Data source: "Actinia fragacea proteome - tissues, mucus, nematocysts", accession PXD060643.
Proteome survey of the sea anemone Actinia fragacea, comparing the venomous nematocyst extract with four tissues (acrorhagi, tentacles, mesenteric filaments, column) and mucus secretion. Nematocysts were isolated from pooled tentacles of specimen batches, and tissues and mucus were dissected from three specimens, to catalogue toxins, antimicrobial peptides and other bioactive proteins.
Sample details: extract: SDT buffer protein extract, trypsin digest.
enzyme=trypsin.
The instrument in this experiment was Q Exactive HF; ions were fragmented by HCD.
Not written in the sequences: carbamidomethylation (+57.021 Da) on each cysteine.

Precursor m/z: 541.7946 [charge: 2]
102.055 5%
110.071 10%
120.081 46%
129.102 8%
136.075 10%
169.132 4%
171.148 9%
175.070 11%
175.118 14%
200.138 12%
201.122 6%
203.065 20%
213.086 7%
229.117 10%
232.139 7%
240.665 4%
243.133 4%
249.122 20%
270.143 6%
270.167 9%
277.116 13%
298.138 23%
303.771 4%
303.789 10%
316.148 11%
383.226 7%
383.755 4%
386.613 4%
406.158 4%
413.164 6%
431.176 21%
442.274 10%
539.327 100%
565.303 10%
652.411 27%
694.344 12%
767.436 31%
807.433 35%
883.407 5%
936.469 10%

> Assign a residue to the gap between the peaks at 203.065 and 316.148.
Observed difference: 113.083. Matching residue: leucine or isoleucine (L/I). Residue mass: 113.084.

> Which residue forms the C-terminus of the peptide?
Arginine, i.e. R.

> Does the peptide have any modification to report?
No, nothing to report.

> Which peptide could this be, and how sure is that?
DSLDLPPIGR
Posterior probability: 99%

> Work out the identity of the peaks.
539.33: y5 | 767.44: y7 | 652.41: y6 | 298.14: b3-H2O | 431.18: b4 | 203.07: b2 | 175.12: y1 | 175.07: a2 | 316.15: b3 | 229.12: int. LD | 442.27: y4 | 270.17: y5++ | 232.14: y2 | 413.16: b4-H2O | 201.12: int. SL